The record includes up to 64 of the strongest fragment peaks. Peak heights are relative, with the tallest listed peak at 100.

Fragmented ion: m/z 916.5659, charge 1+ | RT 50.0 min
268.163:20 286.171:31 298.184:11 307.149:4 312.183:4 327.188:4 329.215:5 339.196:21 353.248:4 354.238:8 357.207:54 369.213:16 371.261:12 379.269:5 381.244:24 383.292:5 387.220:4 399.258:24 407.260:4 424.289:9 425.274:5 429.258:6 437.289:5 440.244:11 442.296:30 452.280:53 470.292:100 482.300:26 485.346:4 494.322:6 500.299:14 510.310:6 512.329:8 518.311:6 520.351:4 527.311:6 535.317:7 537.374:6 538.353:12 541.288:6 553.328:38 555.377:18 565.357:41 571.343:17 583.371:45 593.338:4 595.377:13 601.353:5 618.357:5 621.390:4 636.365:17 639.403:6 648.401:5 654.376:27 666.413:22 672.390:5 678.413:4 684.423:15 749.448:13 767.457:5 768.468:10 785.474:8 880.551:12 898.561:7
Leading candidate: IATLAITTL
Reliability: 95%
PTMs: none
Calculated mass: 915.5641 Da
Error: -6.0 ppm
Matched intensity: 56%
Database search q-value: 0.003
Measured neutral mass: 915.559 Da
Peak labels:
268.163 20 ?
286.171 31 b3
298.184 11 ?
307.149 4 ?
312.183 4 ?
327.188 4 ?
329.215 5 ?
339.196 21 ?
353.248 4 ?
354.238 8 ?
357.207 54 int ATLA
369.213 16 ?
371.261 12 a4
379.269 5 ?
381.244 24 b4-H2O
383.292 5 ?
387.220 4 int AITT
399.258 24 b4
407.260 4 ?
424.289 9 ?
425.274 5 ?
429.258 6 y4-H2O
437.289 5 ?
440.244 11 ?
442.296 30 a5
452.280 53 b5-H2O
470.292 100 b5
482.300 26 ?
485.346 4 ?
494.322 6 ?
500.299 14 y5-H2O
510.310 6 ?
512.329 8 ?
518.311 6 y5
520.351 4 ?
527.311 6 ?
535.317 7 ?
537.374 6 ?
538.353 12 ?
541.288 6 ?
553.328 38 ?
555.377 18 a6
565.357 41 b6-H2O
571.343 17 ?
583.371 45 b6
593.338 4 ?
595.377 13 ?
601.353 5 ?
618.357 5 ?
621.390 4 ?
636.365 17 ?
639.403 6 ?
648.401 5 ?
654.376 27 ?
666.413 22 b7-H2O
672.390 5 ?
678.413 4 ?
684.423 15 b7
749.448 13 ?
767.457 5 b8-H2O
768.468 10 ?
785.474 8 b8
880.551 12 ?
898.561 7 p-H2O

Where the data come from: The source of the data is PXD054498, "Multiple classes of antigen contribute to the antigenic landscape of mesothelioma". Organism(s): Homo sapiens. The sample: material: pleural effusion cells; clinical group: epithelioid malignant pleural mesothelioma; extract: HLA class I peptides (W6/32 immunoprecipitation). Undigested sample; no protease applied. The measurements were made on Bruker Daltonics timsTOF series.